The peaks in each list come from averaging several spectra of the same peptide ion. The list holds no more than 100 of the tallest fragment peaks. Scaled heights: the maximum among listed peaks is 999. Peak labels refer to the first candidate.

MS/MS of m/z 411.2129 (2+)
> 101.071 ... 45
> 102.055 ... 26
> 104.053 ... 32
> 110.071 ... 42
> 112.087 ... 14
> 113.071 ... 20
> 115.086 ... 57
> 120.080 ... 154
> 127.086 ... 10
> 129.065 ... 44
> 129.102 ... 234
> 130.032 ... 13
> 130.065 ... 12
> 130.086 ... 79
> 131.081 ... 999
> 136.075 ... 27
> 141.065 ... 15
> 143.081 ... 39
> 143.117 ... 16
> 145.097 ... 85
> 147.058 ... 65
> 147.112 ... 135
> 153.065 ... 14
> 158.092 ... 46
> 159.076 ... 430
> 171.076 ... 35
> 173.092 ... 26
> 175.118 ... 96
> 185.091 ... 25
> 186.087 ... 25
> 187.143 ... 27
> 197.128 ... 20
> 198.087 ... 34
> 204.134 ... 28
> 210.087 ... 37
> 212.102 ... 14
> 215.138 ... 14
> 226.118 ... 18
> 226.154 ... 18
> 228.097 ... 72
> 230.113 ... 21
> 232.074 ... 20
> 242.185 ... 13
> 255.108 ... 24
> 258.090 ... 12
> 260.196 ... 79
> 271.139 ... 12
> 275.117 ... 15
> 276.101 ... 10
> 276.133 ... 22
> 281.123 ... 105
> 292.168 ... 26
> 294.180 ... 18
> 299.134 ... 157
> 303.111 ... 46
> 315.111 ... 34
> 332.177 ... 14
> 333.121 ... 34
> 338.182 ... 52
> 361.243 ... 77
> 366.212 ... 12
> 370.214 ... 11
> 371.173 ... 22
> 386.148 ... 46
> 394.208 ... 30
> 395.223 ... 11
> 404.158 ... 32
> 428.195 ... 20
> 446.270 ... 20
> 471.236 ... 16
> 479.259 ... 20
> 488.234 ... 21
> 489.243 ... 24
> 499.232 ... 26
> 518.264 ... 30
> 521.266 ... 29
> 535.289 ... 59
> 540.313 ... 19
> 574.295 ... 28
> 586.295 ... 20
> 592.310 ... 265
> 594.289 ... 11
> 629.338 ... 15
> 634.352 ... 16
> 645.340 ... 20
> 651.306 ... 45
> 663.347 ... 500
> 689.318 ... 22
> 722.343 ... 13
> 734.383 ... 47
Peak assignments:
  147.112 y1
  260.196 y2
  361.243 y3
  535.289 y4
  592.310 y5
  663.347 y6
  332.177 y6++
  734.383 y7
  159.076 b2
  230.113 b3
  129.102 y1-H2O
  130.086 y1-NH3
  242.185 y2-H2O
  518.264 y4-NH3
  574.295 y5-H2O
  645.340 y6-H2O
  141.065 b2-H2O
  212.102 b3-H2O
  131.081 a2
  101.071 int AG-CO
  115.086 int AA-CO
  129.065 int AG
  143.081 int AA
  187.143 int TI-CO
  197.128 int TI-H2O
  215.138 int TI
  232.074 int GC(pam)
  258.090 int C(pam)T-H2O
  276.101 int C(pam)T
  303.111 int AGC(pam)
  315.111 int GC(pam)T-H2O
  333.121 int GC(pam)T
  404.158 int AGC(pam)T
Sequence: SAAGC(pam)TIK 99%
Mods: propionamide on C5; Calculated mass: 820.4113 Da; Explained intensity: 65%; Order not fixed by the main ion series: none

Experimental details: In terms of species, the sample is from Escherichia coli. Fragmentation type: HCD.